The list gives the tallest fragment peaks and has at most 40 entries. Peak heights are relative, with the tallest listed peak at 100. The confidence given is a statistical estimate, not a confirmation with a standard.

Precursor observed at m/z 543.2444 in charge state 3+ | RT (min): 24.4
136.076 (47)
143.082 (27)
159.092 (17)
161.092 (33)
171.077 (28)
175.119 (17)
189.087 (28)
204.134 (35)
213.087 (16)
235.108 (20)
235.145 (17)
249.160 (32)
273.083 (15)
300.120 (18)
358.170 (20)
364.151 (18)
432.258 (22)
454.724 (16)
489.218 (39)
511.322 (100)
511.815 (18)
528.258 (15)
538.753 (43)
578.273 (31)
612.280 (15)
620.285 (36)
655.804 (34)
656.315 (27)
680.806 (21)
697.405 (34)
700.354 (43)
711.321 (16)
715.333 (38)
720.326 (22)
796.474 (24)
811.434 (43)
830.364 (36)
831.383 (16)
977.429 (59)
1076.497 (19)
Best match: STEAYVFDHSNMAR
Confidence: confident, 99%
Mods: none
Molecular formula: C69H102N20O24S
Theoretical neutral mass: 1626.7097 Da
Error: +1.1 ppm
Intensity explained: 52%
Bond coverage: 9 of 13
Assignments: {"imm. Y": 136.076, "a2": 161.092, "b2-H2O": 171.077, "y1": 175.119, "b2": 189.087, "AY internal": 235.108, "b3-H2O": 300.120, "y6²⁺": 358.170, "EAY internal": 364.151, "y8²⁺": 489.218, "y9²⁺": 538.753, "y5": 578.273, "y10²⁺": 620.285, "y11²⁺": 655.804, "y12-H2O²⁺": 711.321, "y6": 715.333, "y12²⁺": 720.326, "y7": 830.364, "y8": 977.429, "y9": 1076.497}

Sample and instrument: Origin (species): Arabidopsis thaliana. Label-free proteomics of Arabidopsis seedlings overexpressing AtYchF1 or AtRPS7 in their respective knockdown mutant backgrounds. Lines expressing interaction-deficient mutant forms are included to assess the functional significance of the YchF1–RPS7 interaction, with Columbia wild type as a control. Digest: trypsin. MS2 spectra: HCD, acquired on Orbitrap Fusion Lumos.